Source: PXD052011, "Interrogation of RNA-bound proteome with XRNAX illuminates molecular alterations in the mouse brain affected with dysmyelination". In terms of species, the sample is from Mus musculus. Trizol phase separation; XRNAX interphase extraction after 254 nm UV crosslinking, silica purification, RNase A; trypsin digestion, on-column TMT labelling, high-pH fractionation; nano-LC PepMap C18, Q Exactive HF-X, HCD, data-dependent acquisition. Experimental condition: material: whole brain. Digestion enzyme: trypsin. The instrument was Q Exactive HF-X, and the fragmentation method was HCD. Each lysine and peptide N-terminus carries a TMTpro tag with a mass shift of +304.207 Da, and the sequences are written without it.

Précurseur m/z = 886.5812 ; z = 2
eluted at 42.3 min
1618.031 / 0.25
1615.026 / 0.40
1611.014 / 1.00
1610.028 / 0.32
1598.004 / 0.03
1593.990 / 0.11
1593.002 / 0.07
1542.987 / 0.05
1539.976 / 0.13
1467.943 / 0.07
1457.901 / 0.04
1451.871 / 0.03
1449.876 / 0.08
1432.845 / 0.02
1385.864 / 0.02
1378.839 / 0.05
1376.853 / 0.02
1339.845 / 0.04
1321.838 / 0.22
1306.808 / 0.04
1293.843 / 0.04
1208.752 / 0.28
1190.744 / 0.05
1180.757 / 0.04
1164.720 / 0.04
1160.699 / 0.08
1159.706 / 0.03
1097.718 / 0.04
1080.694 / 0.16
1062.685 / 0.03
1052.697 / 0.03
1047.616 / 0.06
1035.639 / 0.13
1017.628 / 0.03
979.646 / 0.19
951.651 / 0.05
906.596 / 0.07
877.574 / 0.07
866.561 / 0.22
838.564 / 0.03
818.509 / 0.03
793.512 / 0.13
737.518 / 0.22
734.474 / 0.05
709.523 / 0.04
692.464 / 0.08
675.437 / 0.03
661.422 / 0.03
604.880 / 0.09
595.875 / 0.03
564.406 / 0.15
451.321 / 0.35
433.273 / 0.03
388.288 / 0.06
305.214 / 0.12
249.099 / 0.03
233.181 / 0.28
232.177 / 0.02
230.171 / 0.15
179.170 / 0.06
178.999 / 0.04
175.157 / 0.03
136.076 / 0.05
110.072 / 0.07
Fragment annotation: 305.214 is whole tag; 451.321 is y1+; 564.406 is y2+; 595.875 is b5-H2O++; 604.880 is b5++; 661.422 is b6++; 675.437 is y3-NH3+; 692.464 is y3+; 709.523 is a1+; 737.518 is b1+; 793.512 is y4+; 838.564 is a2+; 866.561 is b2+; 877.574 is prec-H2O++; 906.596 is y5+; 951.651 is a3+; 979.646 is b3+; 1017.628 is y6-H2O+; 1035.639 is y6+; 1052.697 is a4+; 1062.685 is b4-H2O+; 1080.694 is b4+; 1180.757 is a5+; 1190.744 is b5-H2O+; 1208.752 is b5+; 1293.843 is a6+; 1321.838 is b6+
Candidate: KELTQIK
Estimated probability: 0.99
Elemental formula: C62[13C]21H145N13[15N]6O21; Mass error: +5.0 ppm; Matched intensity: 43%; Precursor neutral mass: 1771.148 Da